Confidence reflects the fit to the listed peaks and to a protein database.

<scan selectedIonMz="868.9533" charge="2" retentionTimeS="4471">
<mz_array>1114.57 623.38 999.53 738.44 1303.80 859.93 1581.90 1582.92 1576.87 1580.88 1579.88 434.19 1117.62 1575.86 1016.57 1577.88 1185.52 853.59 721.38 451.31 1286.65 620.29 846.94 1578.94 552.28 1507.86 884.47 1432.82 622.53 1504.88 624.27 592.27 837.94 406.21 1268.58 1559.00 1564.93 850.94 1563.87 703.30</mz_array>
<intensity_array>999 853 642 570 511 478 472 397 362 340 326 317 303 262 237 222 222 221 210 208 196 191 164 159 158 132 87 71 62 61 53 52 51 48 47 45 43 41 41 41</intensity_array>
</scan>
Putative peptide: [TMTpro]-EWTYDDATK[TMTpro]
Confidence: secure, 99%
Monoisotopic mass: 1735.8914 Da
Precursor mass error: +0.4 ppm
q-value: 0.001
From protein: Immunoglobulin G-binding protein G (spg, P06654)
Residues: 268-276
Neutral mass: 1735.892 Da
Order not shown by the fragments: none
Peaks accounted for: a1+ 406.21, b1+ 434.19, y1+ 451.31, y2+ 552.28, a2+ 592.27, b2+ 620.29, y3+ 623.38, y3+ iso1 624.27, b3-H2O+ 703.30, b3+ 721.38, y4+ 738.44, y5+ 853.59, p-H2O++ 859.93, b4+ 884.47, b5+ 999.53, y6+ 1016.57, b6+ 1114.57, y7+ 1117.62, b7+ 1185.52, b8-H2O+ 1268.58, b8+ or y8-NH3+ 1286.65, y8+ 1303.80

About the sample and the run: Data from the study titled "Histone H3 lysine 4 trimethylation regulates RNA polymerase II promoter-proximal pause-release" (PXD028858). This sample is of Mus musculus origin. Conditions of this sample: strain: E14 embryonic stem cells, DPY30-mAID; material: cells; extract: immunoprecipitate; mixed conditions: vehicle (DMSO) 0 h and auxin 8 h; anti-RNA polymerase II and IgG control pull-downs. The proteins had been digested by trypsin. Tandem mass spectra were obtained on Orbitrap Fusion Lumos by means of CID fragmentation. Expect fragment mass errors of up to 0.5 m/z.